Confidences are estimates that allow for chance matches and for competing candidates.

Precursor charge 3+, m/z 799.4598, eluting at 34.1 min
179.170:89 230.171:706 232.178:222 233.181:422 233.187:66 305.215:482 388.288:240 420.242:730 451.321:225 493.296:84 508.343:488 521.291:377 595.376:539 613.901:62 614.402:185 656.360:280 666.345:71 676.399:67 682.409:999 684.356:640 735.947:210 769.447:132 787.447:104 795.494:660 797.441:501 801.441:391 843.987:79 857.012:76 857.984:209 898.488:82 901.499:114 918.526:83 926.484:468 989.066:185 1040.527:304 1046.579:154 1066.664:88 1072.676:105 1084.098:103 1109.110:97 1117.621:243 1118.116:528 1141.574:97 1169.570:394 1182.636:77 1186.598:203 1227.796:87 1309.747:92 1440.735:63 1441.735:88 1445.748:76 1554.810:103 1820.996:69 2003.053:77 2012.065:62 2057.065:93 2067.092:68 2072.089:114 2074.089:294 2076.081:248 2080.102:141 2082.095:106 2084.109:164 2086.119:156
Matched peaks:
451.32 → y1
508.34 → y2
595.38 → y3
682.41 → y4
795.49 → y5
1227.80 → y6
614.40 → y6(2+)
735.95 → y8(2+)
857.01 → y10(2+)
989.07 → y12(2+)
420.24 → b1
521.29 → b2
684.36 → b3
797.44 → b4
926.48 → b5
1040.53 → b6
1169.57 → b7
801.44 → b8(2+)
857.98 → b9(2+)
901.50 → b10(2+)
666.35 → b3-18
493.30 → a2
656.36 → a3
769.45 → a4
898.49 → a5
1141.57 → a7
676.40 → NEK(+304.21) internal
305.22 → tag ion
Possible sequences:
* (+304.21)-DTYLENEK(+304.21)LSSGK(+304.21) (confidence 99%)
Mods: a TMTpro tag on the N-terminus, a TMTpro tag on K8 and a TMTpro tag on K13
Molecular formula: C87[13C]21H177N19[15N]6O34
Theoretical neutral mass: 2395.3416 Da
Precursor error: +6.6 ppm
Protein match: Dolichyl-diphosphooligosaccharide--protein glycosyltransferase subunit 1 (Rpn1, Q91YQ5)
Residues: 581-593
Neutral mass: 2395.358 Da
Stretches of unproven order: none

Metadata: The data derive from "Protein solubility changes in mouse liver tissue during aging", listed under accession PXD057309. Sample species: Mus musculus. Conditions of this sample: run type: fraction series; material: liver; fraction: 40. The digest was prepared with trypsin. Instrument: Orbitrap Exploris 480, HCD.